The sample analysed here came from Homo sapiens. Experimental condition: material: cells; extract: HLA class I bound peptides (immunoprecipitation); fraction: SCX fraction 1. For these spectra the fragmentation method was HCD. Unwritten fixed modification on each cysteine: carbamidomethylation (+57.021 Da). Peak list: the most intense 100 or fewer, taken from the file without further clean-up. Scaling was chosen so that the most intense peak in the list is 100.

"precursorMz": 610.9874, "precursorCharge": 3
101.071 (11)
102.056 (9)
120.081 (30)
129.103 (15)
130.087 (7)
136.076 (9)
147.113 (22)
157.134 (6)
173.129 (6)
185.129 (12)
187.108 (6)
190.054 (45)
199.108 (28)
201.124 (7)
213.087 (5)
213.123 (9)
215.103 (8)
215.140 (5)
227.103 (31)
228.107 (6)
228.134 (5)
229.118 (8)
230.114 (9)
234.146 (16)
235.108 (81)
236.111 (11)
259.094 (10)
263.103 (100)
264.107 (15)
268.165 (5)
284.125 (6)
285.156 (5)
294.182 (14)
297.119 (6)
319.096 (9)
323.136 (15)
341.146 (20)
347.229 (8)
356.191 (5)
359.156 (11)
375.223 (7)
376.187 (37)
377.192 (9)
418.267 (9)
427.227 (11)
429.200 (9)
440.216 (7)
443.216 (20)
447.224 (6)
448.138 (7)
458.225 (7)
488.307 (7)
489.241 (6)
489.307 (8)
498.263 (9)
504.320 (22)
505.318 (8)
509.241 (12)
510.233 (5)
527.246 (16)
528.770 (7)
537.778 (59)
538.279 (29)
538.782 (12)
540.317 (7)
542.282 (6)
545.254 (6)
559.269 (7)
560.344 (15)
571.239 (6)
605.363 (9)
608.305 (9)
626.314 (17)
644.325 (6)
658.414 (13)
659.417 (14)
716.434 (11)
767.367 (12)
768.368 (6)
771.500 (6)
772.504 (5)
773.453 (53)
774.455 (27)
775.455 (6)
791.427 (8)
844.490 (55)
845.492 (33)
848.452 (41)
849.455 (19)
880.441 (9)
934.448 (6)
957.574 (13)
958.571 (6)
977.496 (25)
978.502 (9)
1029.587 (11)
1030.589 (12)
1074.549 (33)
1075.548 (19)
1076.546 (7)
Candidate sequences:
1. Q[+0.9840]TQVSVLPEGGETPLFK | 0.98
Molecular formula: C82H131N19O28
Explained intensity: 34%
Bond coverage: 12 of 16
Organism: Homo sapiens
Observed mass: 1829.940 Da
Assigned peaks: 537.778 is y10++, 848.452 is y8+, 1074.549 is y10+, 120.081 is imm(F), 538.279 is y10++ M+1, 977.496 is y9+, 504.320 is y4+, 147.113 is y1+, 341.146 is b3-H2O+, 1075.548 is y10+ M+1, 849.455 is y8+ M+1, 626.314 is b6-H2O+, 527.246 is b5-H2O+, 129.103 is y1-H2O+, 294.182 is y2+, 538.782 is y10++ M+2, 101.071 is imm(Q), 359.156 is b3+, 978.502 is y9+ M+1, 605.363 is y5+, 102.056 is a1+, 791.427 is y7+, 130.087 is y1-NH3+, 528.770 is y10-H2O++, 1076.546 is y10+ M+2, 458.225 is b4+, 440.216 is b4-H2O+, 644.325 is b6+, 284.125 is internal-PEG, 571.239 is internal-PEGGET, 545.254 is b5+, 213.087 is b2-H2O+